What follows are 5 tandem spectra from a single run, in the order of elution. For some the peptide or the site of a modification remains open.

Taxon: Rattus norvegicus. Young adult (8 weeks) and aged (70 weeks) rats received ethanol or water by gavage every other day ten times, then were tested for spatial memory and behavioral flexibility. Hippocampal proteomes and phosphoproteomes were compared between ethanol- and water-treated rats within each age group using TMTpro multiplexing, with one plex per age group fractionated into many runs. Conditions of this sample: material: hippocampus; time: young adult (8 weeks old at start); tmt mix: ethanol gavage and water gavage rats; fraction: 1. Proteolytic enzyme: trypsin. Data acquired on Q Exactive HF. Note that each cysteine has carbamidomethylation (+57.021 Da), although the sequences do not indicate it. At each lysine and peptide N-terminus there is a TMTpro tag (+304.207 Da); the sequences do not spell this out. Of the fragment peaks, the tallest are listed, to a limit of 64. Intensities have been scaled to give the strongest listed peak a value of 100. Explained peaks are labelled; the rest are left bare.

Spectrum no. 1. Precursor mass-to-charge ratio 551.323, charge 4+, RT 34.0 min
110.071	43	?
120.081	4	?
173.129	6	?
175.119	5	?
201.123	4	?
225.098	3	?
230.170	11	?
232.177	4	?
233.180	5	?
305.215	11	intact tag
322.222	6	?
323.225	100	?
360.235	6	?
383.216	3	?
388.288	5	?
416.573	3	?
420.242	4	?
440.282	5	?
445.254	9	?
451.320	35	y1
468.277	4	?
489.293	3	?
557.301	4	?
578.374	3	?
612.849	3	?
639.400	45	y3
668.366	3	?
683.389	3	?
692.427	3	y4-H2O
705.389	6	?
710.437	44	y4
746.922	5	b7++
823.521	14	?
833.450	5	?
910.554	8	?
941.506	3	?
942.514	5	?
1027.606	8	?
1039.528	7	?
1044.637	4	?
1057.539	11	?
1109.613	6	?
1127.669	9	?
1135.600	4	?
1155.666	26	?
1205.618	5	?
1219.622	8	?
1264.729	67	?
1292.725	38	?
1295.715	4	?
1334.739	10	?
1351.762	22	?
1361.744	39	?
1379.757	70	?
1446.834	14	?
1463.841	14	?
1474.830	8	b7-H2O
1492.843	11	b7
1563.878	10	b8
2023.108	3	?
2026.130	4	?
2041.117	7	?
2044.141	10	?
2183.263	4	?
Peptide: RYSYGEKASTK [0.35]; else none of these [0.65]

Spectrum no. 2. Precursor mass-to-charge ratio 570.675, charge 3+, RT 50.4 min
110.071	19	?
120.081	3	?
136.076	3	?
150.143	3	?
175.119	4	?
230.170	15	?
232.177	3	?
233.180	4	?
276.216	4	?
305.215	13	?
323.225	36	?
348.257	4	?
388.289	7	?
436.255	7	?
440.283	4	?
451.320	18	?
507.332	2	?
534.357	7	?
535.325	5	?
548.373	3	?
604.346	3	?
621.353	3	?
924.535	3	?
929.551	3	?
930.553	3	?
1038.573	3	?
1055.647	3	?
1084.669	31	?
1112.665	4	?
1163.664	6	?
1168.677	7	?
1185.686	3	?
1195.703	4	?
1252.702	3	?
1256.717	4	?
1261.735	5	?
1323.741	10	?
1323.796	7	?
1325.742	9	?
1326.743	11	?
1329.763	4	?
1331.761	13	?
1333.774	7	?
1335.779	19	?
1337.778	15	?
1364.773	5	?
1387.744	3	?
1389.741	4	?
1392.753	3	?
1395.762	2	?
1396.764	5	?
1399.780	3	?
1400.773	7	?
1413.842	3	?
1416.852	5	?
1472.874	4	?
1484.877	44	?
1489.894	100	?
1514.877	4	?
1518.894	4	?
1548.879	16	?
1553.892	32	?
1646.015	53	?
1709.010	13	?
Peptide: not identified

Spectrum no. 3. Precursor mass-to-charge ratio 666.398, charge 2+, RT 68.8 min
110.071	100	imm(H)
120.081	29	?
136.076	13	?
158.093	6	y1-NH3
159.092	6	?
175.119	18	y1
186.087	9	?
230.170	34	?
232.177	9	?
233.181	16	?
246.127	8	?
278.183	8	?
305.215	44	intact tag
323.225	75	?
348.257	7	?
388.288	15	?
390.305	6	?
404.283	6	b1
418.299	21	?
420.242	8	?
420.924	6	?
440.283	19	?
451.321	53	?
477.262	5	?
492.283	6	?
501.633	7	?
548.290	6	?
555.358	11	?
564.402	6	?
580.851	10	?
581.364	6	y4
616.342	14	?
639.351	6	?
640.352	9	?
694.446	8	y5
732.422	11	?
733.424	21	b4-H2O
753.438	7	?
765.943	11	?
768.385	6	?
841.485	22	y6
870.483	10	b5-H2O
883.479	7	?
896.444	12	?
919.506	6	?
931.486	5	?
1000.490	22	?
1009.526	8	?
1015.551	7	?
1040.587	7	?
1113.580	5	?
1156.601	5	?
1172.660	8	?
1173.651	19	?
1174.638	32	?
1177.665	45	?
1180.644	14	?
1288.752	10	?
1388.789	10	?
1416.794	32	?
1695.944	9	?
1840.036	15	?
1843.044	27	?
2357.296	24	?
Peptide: VSM[Oxidation]IHRLR [0.80]; else none of these [0.20]

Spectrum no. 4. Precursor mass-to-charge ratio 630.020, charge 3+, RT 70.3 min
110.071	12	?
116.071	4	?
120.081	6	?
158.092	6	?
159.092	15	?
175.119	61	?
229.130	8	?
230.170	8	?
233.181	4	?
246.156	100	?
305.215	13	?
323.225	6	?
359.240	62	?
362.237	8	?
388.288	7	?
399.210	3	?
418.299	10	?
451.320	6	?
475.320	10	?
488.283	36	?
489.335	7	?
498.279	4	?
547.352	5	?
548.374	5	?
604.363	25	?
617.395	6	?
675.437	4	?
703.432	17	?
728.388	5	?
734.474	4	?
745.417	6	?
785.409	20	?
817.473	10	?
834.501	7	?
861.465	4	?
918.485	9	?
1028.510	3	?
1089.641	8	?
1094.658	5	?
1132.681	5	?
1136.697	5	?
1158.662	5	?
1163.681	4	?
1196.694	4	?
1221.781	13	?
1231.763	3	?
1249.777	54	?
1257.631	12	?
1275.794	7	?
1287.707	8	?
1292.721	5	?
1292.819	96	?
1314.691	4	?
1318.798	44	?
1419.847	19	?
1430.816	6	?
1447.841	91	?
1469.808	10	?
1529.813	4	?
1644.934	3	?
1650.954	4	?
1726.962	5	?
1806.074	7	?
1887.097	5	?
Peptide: unassigned

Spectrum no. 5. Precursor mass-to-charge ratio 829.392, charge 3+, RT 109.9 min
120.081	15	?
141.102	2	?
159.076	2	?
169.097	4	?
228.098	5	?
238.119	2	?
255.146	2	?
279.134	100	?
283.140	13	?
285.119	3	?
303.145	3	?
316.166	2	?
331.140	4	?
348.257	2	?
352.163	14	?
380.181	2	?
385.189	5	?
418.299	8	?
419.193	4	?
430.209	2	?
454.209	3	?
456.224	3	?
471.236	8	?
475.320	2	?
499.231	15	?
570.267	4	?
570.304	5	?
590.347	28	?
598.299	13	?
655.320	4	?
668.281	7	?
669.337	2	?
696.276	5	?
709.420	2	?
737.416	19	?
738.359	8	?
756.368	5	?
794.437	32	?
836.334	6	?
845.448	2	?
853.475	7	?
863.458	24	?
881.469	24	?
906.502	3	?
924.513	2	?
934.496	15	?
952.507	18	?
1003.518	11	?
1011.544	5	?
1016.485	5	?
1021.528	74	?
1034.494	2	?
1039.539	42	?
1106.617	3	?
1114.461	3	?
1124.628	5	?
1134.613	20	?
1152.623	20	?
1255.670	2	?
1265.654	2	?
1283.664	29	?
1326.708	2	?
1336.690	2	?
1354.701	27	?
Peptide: none found